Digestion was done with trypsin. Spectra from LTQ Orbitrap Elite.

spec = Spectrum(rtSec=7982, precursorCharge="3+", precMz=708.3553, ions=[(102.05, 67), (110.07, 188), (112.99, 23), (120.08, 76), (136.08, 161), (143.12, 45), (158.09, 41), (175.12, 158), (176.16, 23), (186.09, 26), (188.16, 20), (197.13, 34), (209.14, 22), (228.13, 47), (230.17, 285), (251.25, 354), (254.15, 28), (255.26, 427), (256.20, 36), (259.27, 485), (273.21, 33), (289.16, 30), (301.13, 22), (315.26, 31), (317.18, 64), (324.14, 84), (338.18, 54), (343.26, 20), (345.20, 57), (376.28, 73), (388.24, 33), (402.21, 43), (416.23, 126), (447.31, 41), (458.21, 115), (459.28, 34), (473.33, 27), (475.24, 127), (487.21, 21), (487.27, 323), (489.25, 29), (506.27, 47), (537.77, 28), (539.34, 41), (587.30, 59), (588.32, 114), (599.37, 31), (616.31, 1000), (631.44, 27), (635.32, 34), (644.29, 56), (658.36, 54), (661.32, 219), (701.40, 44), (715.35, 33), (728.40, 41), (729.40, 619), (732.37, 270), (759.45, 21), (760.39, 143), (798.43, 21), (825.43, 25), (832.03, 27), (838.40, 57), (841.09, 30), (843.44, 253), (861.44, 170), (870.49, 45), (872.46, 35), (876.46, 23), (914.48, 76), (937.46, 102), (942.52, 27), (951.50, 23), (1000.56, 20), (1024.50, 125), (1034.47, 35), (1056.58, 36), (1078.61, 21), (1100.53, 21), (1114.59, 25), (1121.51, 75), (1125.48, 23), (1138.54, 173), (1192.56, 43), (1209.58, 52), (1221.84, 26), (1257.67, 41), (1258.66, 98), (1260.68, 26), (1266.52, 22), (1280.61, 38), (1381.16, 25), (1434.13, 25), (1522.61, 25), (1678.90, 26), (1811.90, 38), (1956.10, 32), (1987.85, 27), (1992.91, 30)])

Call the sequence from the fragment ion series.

Precursor (3+) at m/z 708.3553: neutral mass 2122.044 Da.

The y series is read from the C-terminus and starts from water plus a proton (19.018):
y1 175.12: +156.10 = R
y2 338.18: +163.06 = Y
y3 475.24: +137.06 = H
y4 661.32: +186.08 = W
y5 760.39: +99.07 = V
y6 861.44: +101.05 = T
y7 1024.50: +163.06 = Y
y8 1138.54: +114.04 = N
y9 1209.58: +71.04 = A
y10 1280.61: +71.03 = A
Between the last y ion and the whole peptide (MH+): 842.44 = residues left unassigned

b ions: N-terminus first, starting mass one proton (1.007):
b1 345.20: +344.19 = D with the terminal +229.16
b2 416.23: +71.03 = A
b3 487.27: +71.04 = A
b4 616.31: +129.04 = E
b5 729.40: +113.09 = L/I
b6 843.44: +114.04 = N
b7 914.48: +71.04 = A

The peptide assignment is (tmt)-DAAELNAANYTVWHYR, for which the calculated mass is 2122.043 Da. The ladders do not distinguish L from I.

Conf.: 99%
Identified fragments: 175.12 is y1, 338.18 is y2, 475.24 is y3, 661.32 is y4, 760.39 is y5, 861.44 is y6, 1024.50 is y7, 1138.54 is y8, 1209.58 is y9, 1280.61 is y10, 345.20 is b1, 416.23 is b2, 487.27 is b3, 616.31 is b4, 729.40 is b5, 843.44 is b6, 914.48 is b7, 158.09 is y1-NH3, 458.21 is y3-NH3, 644.29 is y4-NH3, 1121.51 is y8-NH3, 1192.56 is y9-NH3, 825.43 is b6-H2O, 388.24 is a2, 459.28 is a3, 588.32 is a4, 701.40 is a5, 186.09 is int NA, 228.13 is int LN, 301.13 is int HY, 324.14 is int WH, 487.21 is int WHY, 102.05 is immonium E, 110.07 is immonium H, 136.08 is immonium Y, 230.17 is whole tag